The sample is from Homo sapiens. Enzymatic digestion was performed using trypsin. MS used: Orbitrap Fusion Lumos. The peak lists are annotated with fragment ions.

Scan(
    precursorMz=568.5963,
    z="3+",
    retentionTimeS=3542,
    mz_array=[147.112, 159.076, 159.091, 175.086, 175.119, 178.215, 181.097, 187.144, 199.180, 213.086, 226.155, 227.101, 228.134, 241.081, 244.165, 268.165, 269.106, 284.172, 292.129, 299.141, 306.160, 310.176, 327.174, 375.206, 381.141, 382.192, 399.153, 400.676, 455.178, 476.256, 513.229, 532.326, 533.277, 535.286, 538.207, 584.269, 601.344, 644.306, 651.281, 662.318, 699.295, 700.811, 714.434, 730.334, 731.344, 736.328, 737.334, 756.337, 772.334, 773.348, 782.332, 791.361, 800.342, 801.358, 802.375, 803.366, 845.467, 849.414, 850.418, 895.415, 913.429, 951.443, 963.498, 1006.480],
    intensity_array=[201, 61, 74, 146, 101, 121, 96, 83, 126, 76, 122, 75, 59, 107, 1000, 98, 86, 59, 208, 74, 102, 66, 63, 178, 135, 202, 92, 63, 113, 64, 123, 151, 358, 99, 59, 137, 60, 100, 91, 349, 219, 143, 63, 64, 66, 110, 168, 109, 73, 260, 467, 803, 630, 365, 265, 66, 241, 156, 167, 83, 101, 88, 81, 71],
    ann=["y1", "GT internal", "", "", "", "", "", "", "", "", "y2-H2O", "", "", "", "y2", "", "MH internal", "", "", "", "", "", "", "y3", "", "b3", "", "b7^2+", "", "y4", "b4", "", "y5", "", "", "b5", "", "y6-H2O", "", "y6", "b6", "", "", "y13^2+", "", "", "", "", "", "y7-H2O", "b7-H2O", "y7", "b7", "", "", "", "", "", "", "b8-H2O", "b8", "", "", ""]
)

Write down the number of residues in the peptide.
A total of 15 residues.

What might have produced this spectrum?
1) LMHMADTIEEGTMPK (99%)

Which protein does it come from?
Guanine nucleotide-binding protein G(t) subunit alpha-1 (GNAT1, P11488), residues 103 to 117.